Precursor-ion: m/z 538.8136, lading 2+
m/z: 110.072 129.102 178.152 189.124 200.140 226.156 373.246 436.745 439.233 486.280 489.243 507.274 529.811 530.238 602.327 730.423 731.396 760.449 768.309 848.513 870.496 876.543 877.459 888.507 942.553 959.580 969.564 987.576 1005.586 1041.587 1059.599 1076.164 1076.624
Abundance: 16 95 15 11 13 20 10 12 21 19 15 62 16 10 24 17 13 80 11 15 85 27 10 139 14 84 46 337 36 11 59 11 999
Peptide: AERKFKQVA
Certainty: firm, 99%
Next best: none
Modifications: none; Calculated monoisotopic mass: 1075.6138 Da; Matched intensity: 79%; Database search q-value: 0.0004; Protein's organism: Homo sapiens; Observed mass: 1075.613 Da; Residues the ladder does not order: R3-K6
Assigned peaks: {"189.124": "y2", "529.811": "precursor-H2O^2", "760.449": "b6", "870.496": "b7-H2O", "876.543": "y7", "888.507": "b7", "959.580": "a8", "969.564": "b8-H2O", "987.576": "b8", "1005.586": "y8", "1076.624": "precursor"}

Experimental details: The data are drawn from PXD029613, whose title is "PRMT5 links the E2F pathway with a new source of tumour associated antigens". Source species: Homo sapiens. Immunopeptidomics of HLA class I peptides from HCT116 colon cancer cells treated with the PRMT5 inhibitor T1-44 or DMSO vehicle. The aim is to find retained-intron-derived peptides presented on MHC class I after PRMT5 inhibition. Experimental condition: strain: HCT116; material: colon cancer cells. The peptides were not produced by a protease digestion step. Instrument of acquisition: Orbitrap Fusion Lumos.